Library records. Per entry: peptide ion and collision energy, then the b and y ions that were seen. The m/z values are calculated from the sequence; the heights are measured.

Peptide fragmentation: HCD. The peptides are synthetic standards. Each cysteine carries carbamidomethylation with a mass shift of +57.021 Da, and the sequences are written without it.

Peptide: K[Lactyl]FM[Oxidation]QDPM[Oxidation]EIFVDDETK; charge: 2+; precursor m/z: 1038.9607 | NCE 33
{147.113, 53.7%} y1
{248.160, 49.7%} y2
{348.192, 100.0%} b2
{377.203, 25.6%} y3
{492.230, 43.8%} y4
{495.227, 38.4%} b3
{607.257, 72.1%} y5
{623.286, 24.7%} b4
{706.325, 28.8%} y6
{853.394, 75.4%} y7
{966.478, 20.6%} y8

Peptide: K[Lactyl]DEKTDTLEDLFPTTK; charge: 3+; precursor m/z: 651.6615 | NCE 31
{147.113, 31.3%} y1
{287.148, 2.7%} b4²⁺
{337.671, 7.2%} b5²⁺
{349.208, 9.6%} y3
{411.224, 2.9%} y7²⁺
{445.193, 7.2%} b3
{445.709, 9.2%} b7²⁺
{446.261, 75.2%} y4
{573.288, 21.8%} b4
{593.329, 36.5%} y5
{674.336, 4.7%} b5
{706.413, 18.8%} y6
{789.362, 9.1%} b6
{819.417, 1.2%} y14²⁺
{821.440, 100.0%} y7
{890.410, 25.6%} b7
{950.483, 26.6%} y8
{1003.494, 11.9%} b8
{1063.567, 0.5%} y9
{1132.537, 0.4%} b9
{1247.564, 12.4%} b10
{1360.648, 4.7%} b11

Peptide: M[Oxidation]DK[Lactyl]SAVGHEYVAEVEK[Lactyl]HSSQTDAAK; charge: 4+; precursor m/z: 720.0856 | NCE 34
{145.097, 3.0%} y3²⁺
{147.113, 20.4%} y1
{218.150, 12.2%} y2
{263.070, 9.4%} b2
{289.187, 20.7%} y3
{389.176, 2.0%} b7²⁺
{404.214, 5.0%} y4
{457.705, 5.5%} b8²⁺
{463.186, 15.9%} b3
{472.725, 18.4%} y9²⁺
{505.262, 7.0%} y5
{522.227, 10.7%} b9²⁺
{550.218, 3.2%} b4
{572.783, 14.9%} y10²⁺
{603.758, 2.1%} b10²⁺
{633.320, 3.3%} y6
{637.305, 5.8%} y11²⁺
{653.293, 4.2%} b11²⁺
{686.839, 8.1%} y12²⁺
{700.999, 4.7%} y18³⁺
{719.997, 8.5%} b18³⁺
{720.006, 8.5%} y19³⁺
{720.352, 100.0%} y7
{751.360, 8.1%} y13²⁺
{753.029, 6.3%} y20³⁺
{776.708, 4.4%} y21³⁺
{786.879, 28.0%} y14²⁺
{805.719, 20.8%} y22³⁺
{807.384, 42.9%} y8
{836.413, 15.1%} y15²⁺
{872.424, 4.3%} y23³⁺
{910.767, 2.7%} y24³⁺
{917.945, 14.6%} y16²⁺
{944.443, 30.4%} y9
{982.466, 13.7%} y17²⁺
{1050.995, 3.9%} y18²⁺
{1079.491, 6.3%} b18²⁺
{1079.506, 6.3%} y19²⁺
{1144.559, 10.5%} y10
{1206.510, 2.5%} b10
{1208.075, 2.8%} y22²⁺
{1273.602, 10.5%} y11
{1305.578, 2.6%} b11
{1372.670, 4.9%} y12
{1501.713, 2.6%} y13
{1572.750, 3.4%} y14

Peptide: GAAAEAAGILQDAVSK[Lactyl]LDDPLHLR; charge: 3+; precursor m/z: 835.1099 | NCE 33
{129.066, 24.0%} b2
{175.119, 55.9%} y1
{200.103, 64.1%} b3
{271.140, 19.2%} b4
{288.203, 23.1%} y2
{400.183, 8.0%} b5
{425.262, 10.3%} y3
{471.220, 12.0%} b6
{599.278, 7.4%} b8
{635.399, 100.0%} y5
{750.426, 26.0%} y6
{775.912, 7.9%} y13²⁺
{839.942, 7.8%} y14²⁺
{865.453, 22.1%} y7
{896.484, 14.4%} y15²⁺
{978.537, 27.9%} y8
{981.536, 13.2%} y17²⁺
{1017.055, 7.0%} y18²⁺
{1052.573, 7.0%} y19²⁺
{1178.653, 15.7%} y9
{1265.685, 63.2%} y10
{1364.753, 27.4%} y11
{1435.790, 15.7%} y12
{1550.817, 15.9%} y13
{1678.876, 10.9%} y14

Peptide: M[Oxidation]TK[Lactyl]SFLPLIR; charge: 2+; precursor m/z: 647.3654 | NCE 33
{175.119, 26.9%} y1
{249.090, 8.9%} b2
{288.203, 4.9%} y2
{401.287, 3.2%} y3
{447.225, 1.3%} b7²⁺
{449.206, 12.7%} b3
{498.340, 66.1%} y4
{523.324, 2.1%} y8²⁺
{536.238, 1.4%} b4
{611.424, 26.7%} y5
{758.492, 38.0%} y6
{796.391, 1.2%} b6
{845.524, 100.0%} y7
{1006.528, 2.2%} b8
{1045.641, 42.8%} y8
{1146.688, 9.3%} y9

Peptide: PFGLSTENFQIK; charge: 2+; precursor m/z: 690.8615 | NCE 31
{147.113, 41.4%} y1
{245.128, 100.0%} b2
{260.197, 19.1%} y2
{302.150, 85.2%} b3
{388.255, 20.2%} y3
{415.234, 15.6%} b4
{535.324, 2.2%} y4
{568.801, 1.8%} y10²⁺
{603.314, 0.6%} b6
{642.335, 1.6%} y11²⁺
{649.367, 14.1%} y5
{732.356, 7.8%} b7
{778.409, 15.6%} y6
{846.399, 8.8%} b8
{966.489, 54.2%} y8
{993.468, 6.6%} b9
{1079.573, 9.2%} y9
{1121.526, 6.2%} b10
{1136.595, 44.8%} y10
{1283.663, 16.2%} y11

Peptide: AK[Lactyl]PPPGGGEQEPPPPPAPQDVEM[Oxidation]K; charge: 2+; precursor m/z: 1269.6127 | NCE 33
{272.160, 59.2%} b2
{862.398, 74.8%} y7
{1134.036, 100.0%} y22²⁺
{1224.593, 87.7%} y11
{1418.698, 84.8%} y13

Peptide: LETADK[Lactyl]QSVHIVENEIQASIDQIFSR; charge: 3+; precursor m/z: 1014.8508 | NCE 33
{175.119, 19.9%} y1
{243.134, 49.5%} b2
{262.151, 7.6%} y2
{344.182, 15.7%} b3
{383.198, 4.7%} y6²⁺
{409.219, 21.4%} y3
{415.219, 4.7%} b4
{522.303, 11.2%} y4
{530.246, 5.0%} b5
{591.293, 14.9%} b10²⁺
{647.836, 4.2%} b11²⁺
{650.362, 52.9%} y5
{697.370, 5.2%} b12²⁺
{730.362, 6.1%} b6
{761.891, 5.9%} b13²⁺
{765.389, 38.7%} y6
{818.912, 12.0%} b14²⁺
{858.420, 8.3%} b7
{874.944, 6.0%} y15²⁺
{878.473, 29.8%} y7
{883.434, 16.3%} b15²⁺
{931.486, 4.1%} y16²⁺
{939.976, 3.4%} b16²⁺
{965.505, 81.4%} y8
{1000.016, 3.8%} y17²⁺
{1036.542, 100.0%} y9
{1044.521, 3.7%} b9
{1164.601, 89.9%} y10
{1181.580, 15.4%} b10
{1277.685, 30.3%} y11
{1294.664, 14.1%} b11
{1393.732, 15.5%} b12
{1400.709, 5.9%} y24²⁺
{1406.727, 8.0%} y12
{1520.770, 9.4%} y13
{1522.775, 13.3%} b13
{1636.818, 5.4%} b14
{1649.813, 7.7%} y14
{1748.881, 8.3%} y15
{1765.860, 8.7%} b15

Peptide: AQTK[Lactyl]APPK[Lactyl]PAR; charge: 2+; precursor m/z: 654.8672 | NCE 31
{175.119, 4.3%} y1
{200.103, 23.1%} b2
{246.156, 0.5%} y2
{301.151, 7.8%} b3
{320.692, 0.2%} y5²⁺
{343.209, 16.8%} y3
{369.219, 19.3%} y6²⁺
{404.737, 0.6%} y7²⁺
{501.267, 3.5%} b4
{504.795, 0.4%} y8²⁺
{543.325, 0.5%} y4
{555.319, 3.4%} y9²⁺
{572.304, 6.9%} b5
{640.378, 6.7%} y5
{669.357, 0.6%} b6
{737.430, 100.0%} y6
{766.409, 0.3%} b7
{808.468, 38.1%} y7
{966.525, 0.7%} b8
{1008.584, 14.1%} y8
{1063.578, 0.2%} b9
{1109.631, 18.5%} y9
{1134.615, 0.1%} b10

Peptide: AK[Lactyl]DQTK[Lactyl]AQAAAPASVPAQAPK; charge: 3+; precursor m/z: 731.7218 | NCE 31
{147.113, 100.0%} y1
{244.166, 20.7%} y2
{272.160, 22.3%} b2
{306.179, 5.8%} y6²⁺
{315.203, 0.8%} y3
{408.709, 20.5%} b6²⁺
{443.261, 2.3%} y4
{444.227, 17.9%} b7²⁺
{483.274, 29.0%} y10²⁺
{508.256, 27.4%} b8²⁺
{514.298, 2.2%} y5
{515.246, 8.0%} b4
{518.793, 6.6%} y11²⁺
{543.775, 63.2%} b9²⁺
{579.293, 6.3%} b10²⁺
{611.351, 73.8%} y6
{614.812, 2.7%} b11²⁺
{616.294, 8.1%} b5
{689.378, 0.5%} y15²⁺
{710.420, 11.4%} y7
{797.452, 20.1%} y8
{816.410, 18.2%} b6
{868.489, 8.1%} y9
{887.447, 10.0%} b7
{965.541, 87.7%} y10
{1015.505, 5.7%} b8
{1036.579, 7.7%} y11
{1086.543, 5.9%} b9
{1107.616, 6.0%} y12
{1157.580, 4.9%} b10
{1178.653, 3.4%} y13
{1228.617, 5.0%} b11
{1377.749, 1.7%} y15

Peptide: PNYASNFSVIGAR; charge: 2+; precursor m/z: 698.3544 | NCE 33
{175.119, 13.8%} y1
{212.103, 98.3%} b2
{246.156, 2.9%} y2
{303.178, 18.1%} y3
{375.166, 37.6%} b3
{416.262, 14.3%} y4
{446.203, 7.6%} b4
{515.330, 8.4%} y5
{533.235, 3.3%} b5
{602.362, 35.7%} y6
{647.278, 1.1%} b6
{749.430, 27.8%} y7
{794.347, 1.9%} b7
{863.473, 33.6%} y8
{950.505, 100.0%} y9
{1021.543, 84.4%} y10
{1093.531, 1.3%} b10
{1150.553, 2.0%} b11
{1184.606, 72.6%} y11
{1298.649, 37.0%} y12